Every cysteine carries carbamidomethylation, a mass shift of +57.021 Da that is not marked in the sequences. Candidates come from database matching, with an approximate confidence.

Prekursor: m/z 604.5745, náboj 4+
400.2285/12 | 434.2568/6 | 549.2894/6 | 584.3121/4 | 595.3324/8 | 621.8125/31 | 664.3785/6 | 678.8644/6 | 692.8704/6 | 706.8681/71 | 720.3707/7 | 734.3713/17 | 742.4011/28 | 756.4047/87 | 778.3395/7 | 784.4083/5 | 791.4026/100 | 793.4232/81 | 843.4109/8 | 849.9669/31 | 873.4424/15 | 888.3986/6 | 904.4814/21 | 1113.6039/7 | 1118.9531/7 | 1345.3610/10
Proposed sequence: KGVDPSPYRQNLGVIGGQDVTSK
Est. probability: 90%
Modified residues: none; Calculated mass: 2414.2554 Da; Precursor error: +5.6 ppm; Matched intensity: 58%; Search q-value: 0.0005
Peak identities: 791.40 is y8; 756.40 is b14++; 706.87 is b13++; 621.81 is b11++; 904.48 is y9; 734.37 is y7; 549.29 is y5; 434.26 is y4; 584.31 is b6

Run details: Origin (species): Arabidopsis thaliana. Experimental condition: strain: Col-0; time: 2.5 weeks growth; medium: soil, 16 hour photoperiod. enzyme=trypsin. Run on Q Exactive.